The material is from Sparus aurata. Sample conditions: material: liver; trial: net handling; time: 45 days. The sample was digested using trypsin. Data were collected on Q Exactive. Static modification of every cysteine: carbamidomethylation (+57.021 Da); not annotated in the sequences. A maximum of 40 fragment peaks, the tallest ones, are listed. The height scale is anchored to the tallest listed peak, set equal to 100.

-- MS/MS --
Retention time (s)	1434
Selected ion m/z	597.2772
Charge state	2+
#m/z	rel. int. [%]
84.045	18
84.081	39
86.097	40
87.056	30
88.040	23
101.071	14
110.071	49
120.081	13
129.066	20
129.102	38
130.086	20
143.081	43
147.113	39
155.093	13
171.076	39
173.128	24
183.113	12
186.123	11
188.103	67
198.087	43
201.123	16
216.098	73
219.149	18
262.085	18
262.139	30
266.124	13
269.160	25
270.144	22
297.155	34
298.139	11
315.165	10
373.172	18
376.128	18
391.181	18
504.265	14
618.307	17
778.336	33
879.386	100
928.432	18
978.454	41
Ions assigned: {"imm(E-H2O)": 84.045, "imm(K-NH3)": 84.081, "imm(L/I)": 86.097, "a1": 87.056, "imm(D)": 88.040, "y1-H2O": 129.102, "y1-NH3": 130.086, "y1": 147.113, "int TV-CO": 173.128, "int TV-H2O": 183.113, "a2": 188.103, "b2-H2O": 198.087, "int TV": 201.123, "b2": 216.098, "int TC": 262.085, "y2": 262.139, "b3-H2O": 297.155, "b3-NH3": 298.139, "b3": 315.165, "y3-H2O": 373.172, "int TCN": 376.128, "y3": 391.181, "y4": 504.265, "y5": 618.307, "y6": 778.336, "y7": 879.386, "y8": 978.454}
Candidate peptides:
1. NTVTCNIEDK: 99%
Mods: only the fixed ones | Chemical formula: C47H80N14O20S | Calculated monoisotopic mass: 1192.5394 Da | Error: +0.4 ppm | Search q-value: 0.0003 | Protein match: Filamin A (flna, A0A671TIY6) | Protein's organism: Sparus aurata | Measured neutral mass: 1192.540 Da